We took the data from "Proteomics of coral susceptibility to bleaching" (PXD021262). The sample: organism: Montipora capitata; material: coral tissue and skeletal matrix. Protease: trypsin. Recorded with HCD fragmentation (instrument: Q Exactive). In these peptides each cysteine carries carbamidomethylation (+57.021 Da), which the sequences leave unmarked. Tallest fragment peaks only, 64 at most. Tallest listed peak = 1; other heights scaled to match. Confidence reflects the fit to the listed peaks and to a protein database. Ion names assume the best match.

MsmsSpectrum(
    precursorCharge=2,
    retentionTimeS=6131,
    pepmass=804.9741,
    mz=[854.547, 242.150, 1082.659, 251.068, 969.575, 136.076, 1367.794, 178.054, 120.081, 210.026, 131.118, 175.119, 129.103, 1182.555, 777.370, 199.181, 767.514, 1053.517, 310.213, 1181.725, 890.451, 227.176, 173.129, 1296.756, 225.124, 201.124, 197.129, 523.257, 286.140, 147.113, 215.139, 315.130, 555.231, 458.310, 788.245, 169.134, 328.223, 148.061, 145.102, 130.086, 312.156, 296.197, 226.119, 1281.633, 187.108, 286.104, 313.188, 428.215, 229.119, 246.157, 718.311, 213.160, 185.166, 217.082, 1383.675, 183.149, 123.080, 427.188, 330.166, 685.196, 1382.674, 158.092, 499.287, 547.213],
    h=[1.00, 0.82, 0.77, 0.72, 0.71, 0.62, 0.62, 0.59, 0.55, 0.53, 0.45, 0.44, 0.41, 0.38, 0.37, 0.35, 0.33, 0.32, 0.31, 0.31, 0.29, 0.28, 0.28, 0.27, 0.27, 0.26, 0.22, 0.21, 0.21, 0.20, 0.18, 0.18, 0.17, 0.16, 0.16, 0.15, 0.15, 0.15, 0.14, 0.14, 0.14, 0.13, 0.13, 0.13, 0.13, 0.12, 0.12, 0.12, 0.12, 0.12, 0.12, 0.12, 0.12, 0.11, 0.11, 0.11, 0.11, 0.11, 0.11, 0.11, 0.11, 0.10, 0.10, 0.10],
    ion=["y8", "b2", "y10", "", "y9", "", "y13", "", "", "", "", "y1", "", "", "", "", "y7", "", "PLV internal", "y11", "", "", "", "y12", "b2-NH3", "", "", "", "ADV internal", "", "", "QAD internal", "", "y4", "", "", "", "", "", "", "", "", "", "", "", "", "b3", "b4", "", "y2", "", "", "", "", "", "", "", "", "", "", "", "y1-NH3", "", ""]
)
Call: LQADVLN[Deamidated]SPLVLVAR
How sure: likely
Lower-ranked matches: LQADVLN[Deamidated]SPLVIVAR [unlikely]
Measured neutral mass: 1607.934 Da